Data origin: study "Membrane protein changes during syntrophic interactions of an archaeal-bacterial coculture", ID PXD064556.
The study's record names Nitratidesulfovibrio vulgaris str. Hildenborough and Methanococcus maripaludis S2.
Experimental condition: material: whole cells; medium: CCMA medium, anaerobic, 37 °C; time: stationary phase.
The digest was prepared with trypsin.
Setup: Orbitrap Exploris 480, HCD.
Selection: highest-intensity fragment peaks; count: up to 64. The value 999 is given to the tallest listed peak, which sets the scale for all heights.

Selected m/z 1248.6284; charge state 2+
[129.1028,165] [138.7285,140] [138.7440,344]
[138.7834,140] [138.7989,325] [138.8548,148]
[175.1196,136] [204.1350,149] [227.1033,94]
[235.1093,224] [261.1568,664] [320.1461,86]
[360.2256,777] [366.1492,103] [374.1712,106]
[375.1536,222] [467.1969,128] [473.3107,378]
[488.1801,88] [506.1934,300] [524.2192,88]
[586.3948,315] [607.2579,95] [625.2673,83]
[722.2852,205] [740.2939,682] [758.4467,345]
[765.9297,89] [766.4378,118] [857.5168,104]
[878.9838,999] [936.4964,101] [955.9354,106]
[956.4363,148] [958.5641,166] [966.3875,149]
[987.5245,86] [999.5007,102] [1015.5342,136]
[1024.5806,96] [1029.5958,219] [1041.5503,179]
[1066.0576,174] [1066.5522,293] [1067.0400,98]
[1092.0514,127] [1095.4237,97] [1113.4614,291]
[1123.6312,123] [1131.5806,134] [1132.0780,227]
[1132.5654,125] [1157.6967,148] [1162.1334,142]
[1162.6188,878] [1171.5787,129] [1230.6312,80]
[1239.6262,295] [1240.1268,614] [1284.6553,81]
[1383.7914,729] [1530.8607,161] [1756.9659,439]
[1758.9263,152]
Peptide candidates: {"YAMTGTDPEFPEKATVGDIIVGGK": 0.99}
Monoisotopic mass: 2495.2254 Da | Share of listed intensity explained: 72% | Backbone bonds with an ion: 18 of 23 | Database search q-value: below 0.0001 | From protein: 3-isopropylmalate dehydratase small subunit (leuD, Q6M0Y2) | Protein's organism: Methanococcus maripaludis | Neutral mass: 2495.242 Da
Assigned peaks: {"y1-H2O": 129.1028, "y2": 204.1350, "int PE": 227.1033, "b2": 235.1093, "y3": 261.1568, "y4": 360.2256, "b3": 366.1492, "int PEF": 374.1712, "int TGTD": 375.1536, "b4": 467.1969, "y5": 473.3107, "b5": 524.2192, "y6": 586.3948, "b6-H2O": 607.2579, "b6": 625.2673, "b7-H2O": 722.2852, "b7": 740.2939, "y8": 758.4467, "y15^2": 765.9297, "y15^2+i": 766.4378, "y9": 857.5168, "y17^2": 878.9838, "y18^2": 936.4964, "b18^2": 955.9354, "b18^2+i": 956.4363, "y10": 958.5641, "b9": 966.3875, "y20^2": 1015.5342, "y11": 1029.5958, "y21^2": 1066.0576, "y21^2+i": 1066.5522, "b10": 1113.4614, "y22^2": 1131.5806, "y22^2+i": 1132.0780, "y12": 1157.6967, "p-H2O^2": 1239.6262, "p-NH3^2": 1240.1268, "y14": 1383.7914, "y15": 1530.8607, "y17": 1756.9659}